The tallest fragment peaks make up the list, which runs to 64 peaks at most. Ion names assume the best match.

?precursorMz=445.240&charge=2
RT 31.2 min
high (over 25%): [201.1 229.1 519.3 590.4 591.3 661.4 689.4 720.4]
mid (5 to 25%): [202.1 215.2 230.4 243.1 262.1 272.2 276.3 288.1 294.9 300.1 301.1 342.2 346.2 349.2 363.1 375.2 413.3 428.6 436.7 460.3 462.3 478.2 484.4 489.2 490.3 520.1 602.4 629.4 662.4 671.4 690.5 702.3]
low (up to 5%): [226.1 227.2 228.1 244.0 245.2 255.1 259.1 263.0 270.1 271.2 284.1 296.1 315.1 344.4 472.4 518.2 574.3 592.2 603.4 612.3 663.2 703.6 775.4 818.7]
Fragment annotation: 262.1 y(2) +SR; 375.2 y(3) +I; 489.2 y(4) +N; 602.4 y(5) +L; 689.4 y(6) +S; 201.1 b(2) +AE; 288.1 b(3) +S; 671.4 y(6)-H2O; 270.1 b(3)-H2O; 490.3 y(4) isotope; 690.5 y(6) isotope
Match: AESLNISR
Probability correct: 0.99
Modified residues: none
Matched intensity: 29%
Measured neutral mass: 888.465 Da

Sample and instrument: The biological source of the sample is Arabidopsis thaliana. Experimental condition: genotype: DCS5 overexpression (YFP tag); treatment: immunoprecipitation bait DCS5 (YFP tag). Peptides were generated by digestion with trypsin. The instrument was Orbitrap Fusion, and the fragmentation method was HCD. Fragment masses are of low resolution, good to about 0.5 m/z.